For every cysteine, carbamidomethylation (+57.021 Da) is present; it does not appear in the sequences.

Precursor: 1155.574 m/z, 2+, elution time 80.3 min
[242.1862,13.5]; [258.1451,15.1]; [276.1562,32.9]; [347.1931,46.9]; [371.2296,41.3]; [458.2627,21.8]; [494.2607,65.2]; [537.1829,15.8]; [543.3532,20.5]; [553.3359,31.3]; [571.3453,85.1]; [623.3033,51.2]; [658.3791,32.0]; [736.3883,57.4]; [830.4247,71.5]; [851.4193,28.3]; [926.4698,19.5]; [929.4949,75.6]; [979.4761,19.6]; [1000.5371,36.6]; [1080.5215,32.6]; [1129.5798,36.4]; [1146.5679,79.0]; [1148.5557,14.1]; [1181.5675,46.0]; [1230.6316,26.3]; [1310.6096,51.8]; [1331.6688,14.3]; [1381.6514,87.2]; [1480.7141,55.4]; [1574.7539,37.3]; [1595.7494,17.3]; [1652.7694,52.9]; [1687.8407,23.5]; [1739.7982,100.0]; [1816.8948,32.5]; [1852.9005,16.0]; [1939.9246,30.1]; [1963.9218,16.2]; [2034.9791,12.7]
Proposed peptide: KLESISGDVAETTQDIEFAEK (secure)
Mods: none
Elemental formula: C99H160N24O39
Calculated monoisotopic mass: 2309.1275 Da
Intensity explained: 96%
Bond coverage: 18 of 20
Source protein: Lam-1 (WBGene00098403, A0A2A6CB13)
Taxon: Pristionchus pacificus
Order not shown by the fragments: K1-L2, E20-K21
Explained peaks:
m/z 242.1862: b2+
m/z 258.1451: y2-H2O+
m/z 276.1562: y2+
m/z 347.1931: y3+
m/z 371.2296: b3+
m/z 458.2627: b4+
m/z 494.2607: y4+
m/z 543.3532: a5+
m/z 553.3359: b5-H2O+
m/z 571.3453: b5+
m/z 623.3033: y5+
m/z 658.3791: b6+
m/z 736.3883: y6+
m/z 830.4247: b8+
m/z 851.4193: y7+
m/z 929.4949: b9+
m/z 979.4761: y8+
m/z 1000.5371: b10+
m/z 1080.5215: y9+
m/z 1129.5798: b11+
m/z 1146.5679: precursor-H2O++
m/z 1181.5675: y10+
m/z 1230.6316: b12+
m/z 1310.6096: y11+
m/z 1331.6688: b13+
m/z 1381.6514: y12+
m/z 1480.7141: y13+
m/z 1574.7539: b15+
m/z 1595.7494: y14+
m/z 1652.7694: y15+
m/z 1687.8407: b16+
m/z 1739.7982: y16+
m/z 1816.8948: b17+
m/z 1852.9005: y17+
m/z 1939.9246: y18+
m/z 2034.9791: b19+

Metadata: Organisms in this study: Caenorhabditis briggsae and Pristionchus pacificus. The sample: material: whole animals (gravid adults); genotype: wild type; treatment: IgG control (rabbit IgG); time: adult; extract: immunoprecipitation. Cleavage enzyme: trypsin. The measurements used Q Exactive Plus as the mass spectrometer and HCD for fragmentation.